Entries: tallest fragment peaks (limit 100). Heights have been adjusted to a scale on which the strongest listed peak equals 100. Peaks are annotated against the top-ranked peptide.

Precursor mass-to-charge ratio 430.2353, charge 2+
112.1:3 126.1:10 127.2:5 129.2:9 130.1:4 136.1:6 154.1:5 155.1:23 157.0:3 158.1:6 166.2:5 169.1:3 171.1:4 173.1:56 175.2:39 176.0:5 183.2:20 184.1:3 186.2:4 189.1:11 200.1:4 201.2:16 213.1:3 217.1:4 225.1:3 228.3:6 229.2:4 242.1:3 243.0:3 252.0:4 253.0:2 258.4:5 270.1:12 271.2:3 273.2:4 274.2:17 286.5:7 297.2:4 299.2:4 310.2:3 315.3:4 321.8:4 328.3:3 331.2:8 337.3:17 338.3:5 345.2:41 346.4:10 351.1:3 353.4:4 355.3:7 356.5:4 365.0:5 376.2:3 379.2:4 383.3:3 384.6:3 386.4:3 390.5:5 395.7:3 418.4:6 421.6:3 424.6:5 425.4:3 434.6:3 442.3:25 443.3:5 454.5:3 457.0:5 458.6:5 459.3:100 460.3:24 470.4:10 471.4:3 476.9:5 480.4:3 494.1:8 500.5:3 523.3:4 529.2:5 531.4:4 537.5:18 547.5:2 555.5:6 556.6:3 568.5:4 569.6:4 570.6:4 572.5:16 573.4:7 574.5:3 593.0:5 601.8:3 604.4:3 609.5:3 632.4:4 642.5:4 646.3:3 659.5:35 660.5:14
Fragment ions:
175.2	y1
274.2	y2
345.2	y3
459.3	y4
659.5	y6
201.2	b2
442.3	y4-NH3
183.2	b2-H2O
270.1	b3-H2O
173.1	a2
443.3	y4-NH3 isotope
460.3	y4 isotope
660.5	y6 isotope
Proposed sequence: EASLNAVR (confident, 99%)
Modifications: none
Error: +0.1 ppm
Protein match: UDP-N-acetylmuramoyl-tripeptide--D-alanyl-D-alanine ligase (murF, A0AAX3WEB3)
Protein positions: 480-487
Taxon: Methylorubrum extorquens

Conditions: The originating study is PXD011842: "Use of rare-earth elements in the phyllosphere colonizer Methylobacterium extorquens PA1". The sample derives from Methylorubrum extorquens PA1. Conditions of this sample: strain: PA1; material: bacterial cells. Enzyme: trypsin. The instrument in this experiment was Orbitrap Fusion; ions were fragmented by HCD. Fragment masses are of low resolution, good to about 0.5 m/z.